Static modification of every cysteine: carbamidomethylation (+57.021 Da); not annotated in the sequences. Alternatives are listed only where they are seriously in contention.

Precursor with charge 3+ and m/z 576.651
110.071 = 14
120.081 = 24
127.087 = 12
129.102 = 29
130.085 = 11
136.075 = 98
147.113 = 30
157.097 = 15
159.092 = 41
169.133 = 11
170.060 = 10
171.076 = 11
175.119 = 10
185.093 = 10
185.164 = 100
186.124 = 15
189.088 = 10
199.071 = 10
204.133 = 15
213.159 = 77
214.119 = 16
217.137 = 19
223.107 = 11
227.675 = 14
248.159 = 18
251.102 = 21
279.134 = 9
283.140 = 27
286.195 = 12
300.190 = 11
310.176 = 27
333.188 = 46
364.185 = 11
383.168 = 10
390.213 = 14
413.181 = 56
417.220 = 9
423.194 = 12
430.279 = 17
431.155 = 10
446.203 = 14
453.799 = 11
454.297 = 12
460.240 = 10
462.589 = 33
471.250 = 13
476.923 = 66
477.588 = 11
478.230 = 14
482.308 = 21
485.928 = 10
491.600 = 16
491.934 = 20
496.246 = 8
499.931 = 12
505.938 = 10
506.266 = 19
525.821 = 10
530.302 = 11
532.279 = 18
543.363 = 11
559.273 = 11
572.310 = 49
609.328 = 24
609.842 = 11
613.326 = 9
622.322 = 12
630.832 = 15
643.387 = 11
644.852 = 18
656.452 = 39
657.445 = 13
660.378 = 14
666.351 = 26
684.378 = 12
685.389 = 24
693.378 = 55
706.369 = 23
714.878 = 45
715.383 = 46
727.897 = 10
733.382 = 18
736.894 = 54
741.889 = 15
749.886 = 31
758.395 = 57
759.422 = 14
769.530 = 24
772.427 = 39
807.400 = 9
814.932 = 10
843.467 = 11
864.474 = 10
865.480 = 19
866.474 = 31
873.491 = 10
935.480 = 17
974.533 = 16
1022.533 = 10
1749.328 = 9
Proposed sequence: VLSPADK(+43.01)TNVKAAWGK
Confidence: 0.90
Modified residues: carbamylation on K7; Monoisotopic mass: 1726.9366 Da; Source protein: Hemoglobin subunit alpha (HBA1, P69905); Position in protein: 2-17
Ions assigned: 129.102 (y_1-H2O), 130.085 (y_1-NH3), 147.113 (y_1), 159.092 (Imm-W), 185.164 (a_2), 186.124 (y_2-H2O), 204.133 (y_2), 213.159 (b_2), 300.190 (b_3), 390.213 (y_3), 476.923 (y_13+++), 532.279 (y_5), 622.322 (y_11-NH3++), 630.832 (y_11++), 660.378 (y_6), 666.351 (y_12++), 706.369 (y_13-NH3++), 714.878 (y_13++), 715.383 (y_13++ iso1), 749.886 (y_14-NH3++), 758.395 (y_14++), 814.932 (y_15++), 864.474 (p++), 873.491 (y_8), 974.533 (y_9)

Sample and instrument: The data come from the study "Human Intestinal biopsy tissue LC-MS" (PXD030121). The sample was obtained from Homo sapiens. Experimental condition: material: colon biopsy tissue; clinical group: severe ulcerative colitis; treatment: none (no infliximab history). The enzyme used for digestion was trypsin. Acquired on Orbitrap Exploris 480 with HCD.